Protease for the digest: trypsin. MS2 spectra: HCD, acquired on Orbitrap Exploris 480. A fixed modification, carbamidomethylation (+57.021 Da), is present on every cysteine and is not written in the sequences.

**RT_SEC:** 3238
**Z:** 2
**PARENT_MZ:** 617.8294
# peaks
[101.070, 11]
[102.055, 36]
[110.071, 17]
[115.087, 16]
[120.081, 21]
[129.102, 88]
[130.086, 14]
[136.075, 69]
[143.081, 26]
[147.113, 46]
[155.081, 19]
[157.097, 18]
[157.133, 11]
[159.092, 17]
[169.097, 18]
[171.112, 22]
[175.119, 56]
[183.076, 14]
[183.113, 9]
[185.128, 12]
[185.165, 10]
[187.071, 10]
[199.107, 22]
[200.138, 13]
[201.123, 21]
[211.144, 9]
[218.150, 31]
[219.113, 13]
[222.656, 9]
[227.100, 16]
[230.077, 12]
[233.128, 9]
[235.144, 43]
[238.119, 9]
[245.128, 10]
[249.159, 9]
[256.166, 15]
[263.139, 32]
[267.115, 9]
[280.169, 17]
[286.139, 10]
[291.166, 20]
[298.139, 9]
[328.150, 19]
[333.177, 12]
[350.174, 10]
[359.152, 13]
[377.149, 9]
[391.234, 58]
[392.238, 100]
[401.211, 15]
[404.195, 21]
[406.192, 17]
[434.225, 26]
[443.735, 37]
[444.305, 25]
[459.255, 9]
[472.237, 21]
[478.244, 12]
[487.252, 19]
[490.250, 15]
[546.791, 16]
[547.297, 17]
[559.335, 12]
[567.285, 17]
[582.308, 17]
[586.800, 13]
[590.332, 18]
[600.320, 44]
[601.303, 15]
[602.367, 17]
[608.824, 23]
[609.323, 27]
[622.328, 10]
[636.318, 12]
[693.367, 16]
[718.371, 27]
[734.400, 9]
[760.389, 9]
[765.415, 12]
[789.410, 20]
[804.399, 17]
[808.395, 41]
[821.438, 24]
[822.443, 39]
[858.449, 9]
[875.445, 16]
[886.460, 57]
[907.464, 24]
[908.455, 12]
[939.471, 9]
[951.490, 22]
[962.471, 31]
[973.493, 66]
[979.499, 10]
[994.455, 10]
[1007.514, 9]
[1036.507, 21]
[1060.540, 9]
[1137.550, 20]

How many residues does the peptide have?
Residues: 11.

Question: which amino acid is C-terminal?
R = arginine.

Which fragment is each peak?
175.119 y1 +R | 444.305 y3 +RI | 559.335 y4 +D | 821.438 y6 +FD | 979.499 y8 +SA | 490.250 y8++ | 546.791 y9++ +L | 582.308 y10++ +A | 143.081 b2 +AA | 256.166 b3 +L | 1060.540 b10 | 804.399 y6-NH3 | 875.445 y7-NH3 | 962.471 y8-NH3 | 115.087 a2 | 608.824 precursor-H2O++ | 609.323 precursor-NH3++ | 120.081 imm(F) | 547.297 y9++ isotope

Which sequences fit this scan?
AALSAFDDRIR
Assignment confidence: confident
Alternatives: n/a
Another precursor seems to contribute: VYSPATELAER [z=2] - 263.139 b2 | 718.371 y6 | 789.410 y7 | 886.460 y8 | 973.493 y9